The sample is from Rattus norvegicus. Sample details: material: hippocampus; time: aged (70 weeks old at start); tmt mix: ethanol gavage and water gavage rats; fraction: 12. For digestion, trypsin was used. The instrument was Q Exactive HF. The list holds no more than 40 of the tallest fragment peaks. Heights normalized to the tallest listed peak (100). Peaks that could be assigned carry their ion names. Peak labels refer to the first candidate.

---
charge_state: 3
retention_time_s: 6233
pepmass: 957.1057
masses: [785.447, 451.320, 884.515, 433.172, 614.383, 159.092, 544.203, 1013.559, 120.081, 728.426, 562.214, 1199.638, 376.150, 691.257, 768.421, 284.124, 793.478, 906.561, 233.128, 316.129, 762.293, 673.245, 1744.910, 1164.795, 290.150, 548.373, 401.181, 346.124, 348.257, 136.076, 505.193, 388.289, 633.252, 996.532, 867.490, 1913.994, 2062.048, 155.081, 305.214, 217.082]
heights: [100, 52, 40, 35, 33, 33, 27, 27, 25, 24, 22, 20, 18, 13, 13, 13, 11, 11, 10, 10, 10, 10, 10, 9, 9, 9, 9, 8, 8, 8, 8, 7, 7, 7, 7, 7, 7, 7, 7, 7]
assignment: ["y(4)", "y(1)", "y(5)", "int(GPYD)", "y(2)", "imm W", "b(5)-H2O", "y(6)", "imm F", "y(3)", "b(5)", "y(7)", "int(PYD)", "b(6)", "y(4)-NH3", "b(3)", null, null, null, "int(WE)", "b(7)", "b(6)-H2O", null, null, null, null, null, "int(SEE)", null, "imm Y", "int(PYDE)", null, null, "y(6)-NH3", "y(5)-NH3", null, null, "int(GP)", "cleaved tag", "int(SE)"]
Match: [Acetyl]-SGPYDEASEEITDSFWEVGNYK[TMTpro], 99%
Elemental formula: C122[13C]7H182N26[15N]2O46; Intensity explained: 84%; Backbone bonds with an ion: 11 of 21; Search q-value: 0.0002; Source protein: Protein kinase C and casein kinase substrate in neurons protein 1 (Pacsin1, Q9Z0W5); Residues whose order the peaks leave open: S1-P3, Y4-D5, S8-F15